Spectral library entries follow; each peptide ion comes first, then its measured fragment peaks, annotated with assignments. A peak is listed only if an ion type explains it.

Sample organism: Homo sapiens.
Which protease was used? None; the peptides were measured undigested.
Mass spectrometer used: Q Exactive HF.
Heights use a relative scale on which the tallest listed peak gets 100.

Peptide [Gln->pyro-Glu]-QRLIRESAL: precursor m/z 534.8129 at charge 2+
84.0450	1	a1
86.0970	20	imm. L/I
102.0550	2	imm. E
132.1020	13	y1
203.1390	5	y2
240.1460	3	a2
268.1410	10	b2
364.1970	2	b3-NH3
494.3120	2	b4
575.3160	4	y5
633.3840	3	b5-NH3
688.3970	7	y6
762.4250	4	b6-NH3
801.4830	17	y7
849.4570	9	b7-NH3
920.4950	7	b8-NH3
1068.6160	100	prec
Confidence: 0.99

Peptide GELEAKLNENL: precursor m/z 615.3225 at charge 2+
86.0970	100	imm. L/I
87.0560	9	imm. N
102.0560	9	imm. E
132.1020	11	y1
159.0770	21	a2
187.0720	43	b2
229.1190	8	y2-NH3
300.1560	14	b3
500.2370	8	b5
801.4500	13	y7
930.4910	15	y8
984.4970	11	b9
Confidence: 0.99

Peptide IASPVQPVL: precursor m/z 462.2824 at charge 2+
70.0660	78	imm. P
72.0820	26	imm. V
84.0450	11	imm. Q-NH3
86.0970	100	imm. L/I
132.1020	40	y1
157.1340	14	a2
169.1340	75	internal PV-CO
185.1290	21	b2
197.1290	40	internal PV
231.1710	6	y2
272.1610	7	b3
284.1610	7	internal SPV
325.1880	42	internal PVQ
328.2240	27	y3
412.2190	17	internal SPVQ
438.2710	7	y4-H2O
468.2830	21	b5
578.3310	15	b6-H2O
596.3410	29	b6
Confidence: 0.99

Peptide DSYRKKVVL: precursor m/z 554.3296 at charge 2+
84.0810	41	imm. K-NH3
86.0970	38	imm. L/I
132.1020	25	y1
136.0760	26	imm. Y
175.0720	12	a2
231.1700	46	y2
389.7150	9	b6++
430.2410	9	b7-H2O++
522.2280	11	b4
650.3240	17	b5
778.4200	57	b6
849.4900	18	a7
877.4900	100	b7
948.5630	36	a8
976.5570	62	b8
Confidence: 0.99